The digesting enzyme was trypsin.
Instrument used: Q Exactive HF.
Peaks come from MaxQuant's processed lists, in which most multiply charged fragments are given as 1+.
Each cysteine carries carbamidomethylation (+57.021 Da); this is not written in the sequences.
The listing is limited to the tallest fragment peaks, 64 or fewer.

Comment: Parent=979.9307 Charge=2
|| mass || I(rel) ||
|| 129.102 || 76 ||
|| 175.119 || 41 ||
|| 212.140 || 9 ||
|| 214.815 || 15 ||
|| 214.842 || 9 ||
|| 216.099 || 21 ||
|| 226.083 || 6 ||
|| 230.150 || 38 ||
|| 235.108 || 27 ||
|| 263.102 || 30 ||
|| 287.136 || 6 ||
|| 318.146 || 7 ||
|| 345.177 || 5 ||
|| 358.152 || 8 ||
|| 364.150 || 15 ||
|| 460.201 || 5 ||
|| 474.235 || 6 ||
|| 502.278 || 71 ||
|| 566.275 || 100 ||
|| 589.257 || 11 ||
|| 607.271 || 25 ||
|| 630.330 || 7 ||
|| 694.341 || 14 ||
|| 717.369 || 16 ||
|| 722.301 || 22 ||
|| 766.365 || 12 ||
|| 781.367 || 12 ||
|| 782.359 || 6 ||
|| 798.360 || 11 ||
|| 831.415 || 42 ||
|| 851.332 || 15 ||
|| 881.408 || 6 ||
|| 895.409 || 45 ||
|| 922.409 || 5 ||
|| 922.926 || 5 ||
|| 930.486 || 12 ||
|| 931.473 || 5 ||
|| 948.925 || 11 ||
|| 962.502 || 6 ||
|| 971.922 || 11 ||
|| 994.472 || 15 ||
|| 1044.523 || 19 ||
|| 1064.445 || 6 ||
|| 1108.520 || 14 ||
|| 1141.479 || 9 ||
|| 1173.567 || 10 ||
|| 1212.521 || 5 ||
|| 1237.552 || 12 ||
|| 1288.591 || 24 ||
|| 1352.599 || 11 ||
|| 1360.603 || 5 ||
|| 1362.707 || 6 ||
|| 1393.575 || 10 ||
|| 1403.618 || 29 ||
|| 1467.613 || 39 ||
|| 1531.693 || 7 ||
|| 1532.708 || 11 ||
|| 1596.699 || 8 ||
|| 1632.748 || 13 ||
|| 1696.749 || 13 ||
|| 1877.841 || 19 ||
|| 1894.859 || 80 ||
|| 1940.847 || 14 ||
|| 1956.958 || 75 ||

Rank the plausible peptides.
DFTKDDENVNSQPFM(ox)R
ID confidence: probable, 90%
Competing matches: DFTKDDENVNSQP(ox)FMR (outside chance, 5%)
Positional isomers that this scan does not fully resolve.

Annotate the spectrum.
566.275 = y4+, 502.278 = y4-CH4SO+, 895.409 = y7+, 831.415 = y7-CH4SO+, 175.119 = y1+, 1467.613 = y12+, 263.102 = b2+, 1403.618 = y12-CH4SO+, 235.108 = a2+, 607.271 = b5+, 1288.591 = y11-CH4SO+, 722.301 = b6+, 1044.523 = y9-CH4SO+, 717.369 = y6-CH4SO+, 994.472 = y8+, 364.150 = b3+, 851.332 = b7+, 694.341 = y5+, 1108.520 = y9+, 1696.749 = y14+, 1237.552 = y10+, 781.367 = y6+, 766.365 = y13-CH4SO++, 1352.599 = y11+, 798.360 = y13++, 589.257 = b5-H2O+, 1393.575 = b12+, 1173.567 = y10-CH4SO+, 1064.445 = b9+, 474.235 = b4-H2O+, 460.201 = int. TKDD, 345.177 = int. TKD, 922.409 = y15++

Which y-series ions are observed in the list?
y1, y4, y5, y6, y7, y8, y9, y10, y11, y12, y13, y14 and y15.